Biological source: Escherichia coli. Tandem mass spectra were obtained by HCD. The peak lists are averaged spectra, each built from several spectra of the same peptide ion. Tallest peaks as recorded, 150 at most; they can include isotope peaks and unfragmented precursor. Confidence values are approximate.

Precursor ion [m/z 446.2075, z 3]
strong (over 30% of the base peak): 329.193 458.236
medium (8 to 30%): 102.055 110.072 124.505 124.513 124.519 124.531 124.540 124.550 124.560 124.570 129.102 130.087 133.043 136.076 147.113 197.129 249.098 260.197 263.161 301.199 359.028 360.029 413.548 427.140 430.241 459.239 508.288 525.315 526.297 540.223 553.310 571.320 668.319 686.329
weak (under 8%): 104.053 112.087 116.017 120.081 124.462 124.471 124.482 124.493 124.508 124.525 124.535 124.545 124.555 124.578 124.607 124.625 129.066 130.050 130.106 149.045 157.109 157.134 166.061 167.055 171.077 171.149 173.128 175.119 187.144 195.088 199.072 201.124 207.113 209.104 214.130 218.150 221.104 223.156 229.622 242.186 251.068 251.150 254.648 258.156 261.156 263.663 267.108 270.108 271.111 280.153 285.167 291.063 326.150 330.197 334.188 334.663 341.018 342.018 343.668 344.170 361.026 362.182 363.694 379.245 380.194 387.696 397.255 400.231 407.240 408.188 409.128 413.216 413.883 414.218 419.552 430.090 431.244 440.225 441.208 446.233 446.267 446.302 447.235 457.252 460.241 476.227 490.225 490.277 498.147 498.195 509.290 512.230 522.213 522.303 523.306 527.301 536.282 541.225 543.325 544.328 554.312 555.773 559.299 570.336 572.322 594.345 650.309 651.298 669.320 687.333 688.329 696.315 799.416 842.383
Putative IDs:
1. RTAEIC[Carbamidomethyl]EH[Phospho]LK - high, 99%
Calculated monoisotopic mass: 1335.6006 Da
Explained intensity: 38%
Bond coverage: 6 of 9
Protein: Glycerol kinase (glpK, P0A6F3)
Organism: Escherichia coli
Residues the ladder does not order: R1-T2, C6-H8
Assigned peaks:
458.236	b4
329.193	b3
133.043	imm(C(cam))
110.072	imm(H)
129.102	y1-18
571.320	b5
147.113	y1
430.241	a4
459.239	b4 13C
102.055	imm(E)
553.310	b5-18
130.087	y1-17
301.199	a3
413.548	prec-98^3
260.197	y2
543.325	a5
258.156	b2
330.197	b3 13C
440.225	b4-18
413.883	prec-98^3 13C
572.322	b5 13C
431.244	a4 13C
242.186	y2-18
414.218	prec-98^3 13C2
460.241	b4 13C2
842.383	b7-18
441.208	b4-17
554.312	b5-18 13C
544.328	a5 13C
229.622	b4^2
112.087	imm(R-17)
130.106	y1-18 13C